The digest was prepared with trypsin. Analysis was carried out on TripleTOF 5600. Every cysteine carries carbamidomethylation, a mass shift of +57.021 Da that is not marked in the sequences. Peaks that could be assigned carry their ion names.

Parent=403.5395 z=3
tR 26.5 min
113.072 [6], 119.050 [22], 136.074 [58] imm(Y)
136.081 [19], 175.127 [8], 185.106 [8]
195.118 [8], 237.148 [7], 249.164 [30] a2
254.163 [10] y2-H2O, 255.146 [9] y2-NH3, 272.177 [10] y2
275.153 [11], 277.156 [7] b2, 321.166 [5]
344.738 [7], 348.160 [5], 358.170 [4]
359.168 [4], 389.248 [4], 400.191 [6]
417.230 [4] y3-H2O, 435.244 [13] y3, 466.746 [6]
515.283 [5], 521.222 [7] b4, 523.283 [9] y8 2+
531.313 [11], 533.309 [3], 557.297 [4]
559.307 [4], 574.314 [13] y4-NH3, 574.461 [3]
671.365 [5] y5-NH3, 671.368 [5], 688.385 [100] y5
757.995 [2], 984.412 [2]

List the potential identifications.
YLEDPRYPR
Posterior probability: 90%

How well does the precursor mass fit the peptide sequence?
-1.6 ppm, based on a calculated m/z of 403.5401.

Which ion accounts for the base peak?
That's y5 at m/z 688.385, in other words the last 5 residues (PRYPR), charge 1+.

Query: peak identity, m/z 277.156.
That peak, m/z 277.156, is b2: the first 2 residues (YL), charge 1+.

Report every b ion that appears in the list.
b2 and b4.